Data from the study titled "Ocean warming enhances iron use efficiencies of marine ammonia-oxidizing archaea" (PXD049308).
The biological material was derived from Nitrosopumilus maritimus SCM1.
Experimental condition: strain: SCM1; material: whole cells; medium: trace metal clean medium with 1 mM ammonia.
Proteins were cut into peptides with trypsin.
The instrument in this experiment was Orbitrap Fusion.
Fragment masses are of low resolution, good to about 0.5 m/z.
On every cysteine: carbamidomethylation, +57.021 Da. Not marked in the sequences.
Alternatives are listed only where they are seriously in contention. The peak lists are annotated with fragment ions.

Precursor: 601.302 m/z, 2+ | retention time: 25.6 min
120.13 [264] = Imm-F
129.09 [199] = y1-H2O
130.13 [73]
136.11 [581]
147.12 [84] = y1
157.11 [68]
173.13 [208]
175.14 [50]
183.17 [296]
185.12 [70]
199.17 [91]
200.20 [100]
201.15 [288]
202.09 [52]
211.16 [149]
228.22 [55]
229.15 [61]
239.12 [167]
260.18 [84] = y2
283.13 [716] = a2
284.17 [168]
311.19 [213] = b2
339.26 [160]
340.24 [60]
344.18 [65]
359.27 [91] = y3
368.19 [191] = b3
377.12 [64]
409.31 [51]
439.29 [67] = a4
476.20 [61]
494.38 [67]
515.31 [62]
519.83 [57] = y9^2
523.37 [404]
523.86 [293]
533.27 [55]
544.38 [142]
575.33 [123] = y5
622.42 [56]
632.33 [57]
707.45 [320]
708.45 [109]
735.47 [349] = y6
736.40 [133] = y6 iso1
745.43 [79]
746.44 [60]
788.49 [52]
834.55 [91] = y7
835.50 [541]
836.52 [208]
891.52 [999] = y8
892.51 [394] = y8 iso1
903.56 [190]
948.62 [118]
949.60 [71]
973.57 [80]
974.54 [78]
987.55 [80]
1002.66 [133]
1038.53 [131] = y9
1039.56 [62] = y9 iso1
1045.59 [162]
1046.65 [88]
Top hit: YFGVCSEVIK (very high, 99%)
Theoretical neutral mass: 1200.5849 Da
Backbone bonds with an ion: 8 of 9
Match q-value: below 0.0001
Taxon: Nitrosopumilus maritimus
Measured neutral mass: 1200.589 Da
Order not shown by the fragments: S6-E7